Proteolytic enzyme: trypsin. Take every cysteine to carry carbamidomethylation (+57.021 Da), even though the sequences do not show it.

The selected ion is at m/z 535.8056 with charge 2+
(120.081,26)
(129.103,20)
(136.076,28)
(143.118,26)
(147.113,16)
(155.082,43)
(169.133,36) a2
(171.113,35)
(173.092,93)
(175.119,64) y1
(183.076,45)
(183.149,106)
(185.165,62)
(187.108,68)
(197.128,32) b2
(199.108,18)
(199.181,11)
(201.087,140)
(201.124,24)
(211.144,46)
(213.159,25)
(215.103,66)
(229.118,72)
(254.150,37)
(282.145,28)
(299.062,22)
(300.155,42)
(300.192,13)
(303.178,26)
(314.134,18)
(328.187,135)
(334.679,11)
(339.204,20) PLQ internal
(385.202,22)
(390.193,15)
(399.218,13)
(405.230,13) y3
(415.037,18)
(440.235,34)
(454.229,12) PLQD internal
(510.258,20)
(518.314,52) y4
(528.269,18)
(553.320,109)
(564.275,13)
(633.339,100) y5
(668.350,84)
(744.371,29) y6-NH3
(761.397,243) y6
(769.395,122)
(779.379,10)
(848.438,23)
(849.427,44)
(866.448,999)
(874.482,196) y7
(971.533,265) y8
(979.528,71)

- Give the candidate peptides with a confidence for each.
  VPLQDLMVR, probability 99%
Likely interfering peptide: EAVLDVIPTDIHQR/3 at m/z 535.96, with b2 201.087, b3 300.155, y2 303.178, y3 440.235, b5 528.269, y4 553.320, y5 668.350, y6 769.395, y7 866.448, y8 979.528